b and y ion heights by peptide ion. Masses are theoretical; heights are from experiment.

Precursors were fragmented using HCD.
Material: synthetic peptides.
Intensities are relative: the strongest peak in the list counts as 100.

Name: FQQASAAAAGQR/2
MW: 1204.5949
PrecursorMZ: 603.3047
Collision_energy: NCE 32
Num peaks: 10
175.12 23 y(1)
276.13 72 b(2)
404.19 23 b(3)
431.24 21 y(4)
502.27 22 y(5)
573.31 35 y(6)
644.35 30 y(7)
731.38 86 y(8)
802.42 71 y(9)
930.48 100 y(10)

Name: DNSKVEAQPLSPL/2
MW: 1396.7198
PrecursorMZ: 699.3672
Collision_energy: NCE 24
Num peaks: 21
132.10 1 y(1)
229.15 100 y(2)
230.08 1 b(2)
316.19 25 y(3)
436.71 1 b(8)++
445.20 1 b(4)
485.24 5 b(9)++
526.32 31 y(5)
541.78 2 b(10)++
544.27 3 b(5)
585.29 8 b(11)++
633.82 1 b(12)++
654.38 3 y(6)
673.32 5 b(6)
725.42 1 y(7)
744.35 4 b(7)
872.41 26 b(8)
953.53 1 y(9)
1082.55 12 b(10)
1168.66 1 y(11)
1169.58 33 b(11)

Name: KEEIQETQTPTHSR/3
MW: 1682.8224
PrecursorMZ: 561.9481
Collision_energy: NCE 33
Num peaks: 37
175.12 4 y(1)
200.11 3 y(3)++
250.63 2 y(4)++
258.14 4 b(2)
262.15 7 y(2)
299.16 33 y(5)++
314.67 4 b(5)++
349.68 10 y(6)++
379.19 3 b(6)++
387.19 5 b(3)
399.21 11 y(3)
413.71 1 y(7)++
429.71 6 b(7)++
464.24 3 y(8)++
493.74 1 b(8)++
500.26 22 y(4)
500.27 22 b(4)
528.76 1 y(9)++
544.27 7 b(9)++
592.79 3 y(10)++
592.79 3 b(10)++
597.31 100 y(5)
628.33 10 b(5)
649.33 2 y(11)++
698.36 27 y(6)
711.85 1 b(12)++
713.85 2 y(12)++
757.37 13 b(6)
778.37 3 y(13)++
826.42 9 y(7)
858.42 7 b(7)
927.46 4 y(8)
986.48 6 b(8)
1056.51 2 y(9)
1087.53 2 b(9)
1184.57 1 y(10)
1184.58 1 b(10)

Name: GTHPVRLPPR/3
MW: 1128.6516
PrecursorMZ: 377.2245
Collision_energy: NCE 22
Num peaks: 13
159.08 4 b(2)
175.12 3 y(1)
272.17 1 y(2)
296.14 7 b(3)
319.71 1 y(5)++
324.68 1 b(6)++
369.22 3 y(3)
381.22 1 b(7)++
417.77 100 y(7)++
478.28 1 b(9)++
482.31 2 y(4)
486.30 38 y(8)++
492.26 2 b(5)

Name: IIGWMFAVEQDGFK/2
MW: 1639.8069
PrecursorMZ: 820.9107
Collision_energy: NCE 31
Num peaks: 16
147.11 20 y(1)
227.18 52 b(2)
284.20 30 b(3)
294.18 4 y(2)
351.20 18 y(3)
466.23 15 y(4)
470.28 18 b(4)
594.29 24 y(5)
723.33 51 y(6)
748.39 5 b(6)
822.40 49 y(7)
893.44 65 y(8)
1040.50 100 y(9)
1171.55 88 y(10)
1357.62 9 y(11)
1414.65 84 y(12)

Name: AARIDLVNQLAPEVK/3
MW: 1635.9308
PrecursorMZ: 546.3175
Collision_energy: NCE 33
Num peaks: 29
143.08 1 b(2)
147.11 15 y(1)
236.64 5 y(4)++
246.18 37 y(2)
264.15 3 b(5)++
272.16 2 y(5)++
299.18 4 b(3)
320.69 6 b(6)++
328.70 1 y(6)++
370.23 6 b(7)++
375.22 5 y(3)
392.73 1 y(7)++
412.27 3 b(4)
427.25 10 b(8)++
449.75 1 y(8)++
472.28 94 y(4)
491.28 12 b(9)++
527.29 53 b(5)
543.31 74 y(5)
547.82 2 b(10)++
640.38 100 b(6)
656.40 37 y(6)
739.45 50 b(7)
784.46 7 y(7)
853.49 17 b(8)
898.50 10 y(8)
981.55 11 b(9)
1094.63 1 b(10)
1165.67 1 b(11)

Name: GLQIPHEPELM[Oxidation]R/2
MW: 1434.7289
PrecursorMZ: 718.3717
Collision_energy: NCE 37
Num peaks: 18
171.11 58 b(2)
175.12 10 y(1)
299.17 100 b(3)
412.26 3 b(4)
435.24 4 y(3)
464.22 15 y(7)++
509.31 1 b(5)
512.75 16 y(8)++
564.28 1 y(4)
569.29 1 y(9)++
646.37 1 b(6)
661.33 42 y(5)
775.41 3 b(7)
790.38 15 y(6)
927.44 6 y(7)
1001.51 1 b(9)
1024.49 32 y(8)
1137.57 2 y(9)

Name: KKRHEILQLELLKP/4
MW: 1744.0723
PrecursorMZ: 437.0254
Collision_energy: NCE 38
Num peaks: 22
116.07 8 y(1)
129.10 100 b(2)++
227.14 2 b(5)+++
235.67 1 y(4)++
244.17 21 y(2)
264.83 1 b(6)+++
302.53 1 b(7)+++
340.20 4 b(5)++
345.21 1 b(8)+++
357.25 5 y(3)
396.75 31 b(6)++
453.29 44 b(7)++
470.33 7 y(4)
517.32 35 b(8)++
550.36 2 b(4)
573.86 7 b(9)++
599.38 4 y(5)
638.38 1 b(10)++
679.40 5 b(5)
792.48 6 b(6)
905.57 5 b(7)
1033.63 1 b(8)